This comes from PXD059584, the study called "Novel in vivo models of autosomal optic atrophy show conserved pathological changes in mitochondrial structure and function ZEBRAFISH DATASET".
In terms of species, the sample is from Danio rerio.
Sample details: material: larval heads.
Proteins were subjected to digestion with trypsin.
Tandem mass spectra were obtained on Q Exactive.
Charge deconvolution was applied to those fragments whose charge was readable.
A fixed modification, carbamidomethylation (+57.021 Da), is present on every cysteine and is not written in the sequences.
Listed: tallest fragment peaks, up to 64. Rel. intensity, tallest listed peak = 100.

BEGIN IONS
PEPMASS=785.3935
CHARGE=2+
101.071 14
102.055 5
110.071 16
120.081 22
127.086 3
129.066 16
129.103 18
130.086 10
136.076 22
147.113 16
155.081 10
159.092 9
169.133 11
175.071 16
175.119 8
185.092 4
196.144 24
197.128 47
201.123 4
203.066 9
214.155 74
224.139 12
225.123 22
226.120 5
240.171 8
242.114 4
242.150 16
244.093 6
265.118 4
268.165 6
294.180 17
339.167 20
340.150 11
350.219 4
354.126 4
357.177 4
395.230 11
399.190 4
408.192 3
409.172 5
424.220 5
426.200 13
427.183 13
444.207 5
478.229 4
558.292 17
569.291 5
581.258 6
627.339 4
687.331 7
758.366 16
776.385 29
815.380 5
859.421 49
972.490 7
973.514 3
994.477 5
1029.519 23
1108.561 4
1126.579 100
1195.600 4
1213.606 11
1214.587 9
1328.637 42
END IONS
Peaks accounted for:
ion	m/z
y1	147.113
y2	294.180
y3	395.230
y4	558.292
y5	687.331
y6	758.366
y7	859.421
y8	972.490
y9	1029.519
y10	1126.579
y11	1213.606
y12	1328.637
b2	242.150
b3	357.177
b4	444.207
y1-18	129.103
y1-17	130.086
y10-18	1108.561
y11-18	1195.600
b2-18	224.139
b2-17	225.123
b3-18	339.167
b3-17	340.150
b4-18	426.200
b4-17	427.183
b6-17	581.258
b10-18	994.477
a1	101.071
a2	214.155
prec-18^2	776.385
internal PG-28	127.086
internal PG	155.081
internal DS-28	175.071
internal SP	185.092
internal DS	203.066
internal SPG	242.114
internal YT	265.118
internal PGI	268.165
internal PGITAE	569.291
imm. E	102.055
imm. F	120.081
imm. Y	136.076
Best candidate: QIDSPGITAEYTFK (99%)
PTMs: none | Calculated monoisotopic mass: 1568.7722 Da | Intensity explained: 77% | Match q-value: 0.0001 | Source protein: Titin isoform X1 (ttn.1, A0AC58GHJ4) | Location: 19915-19928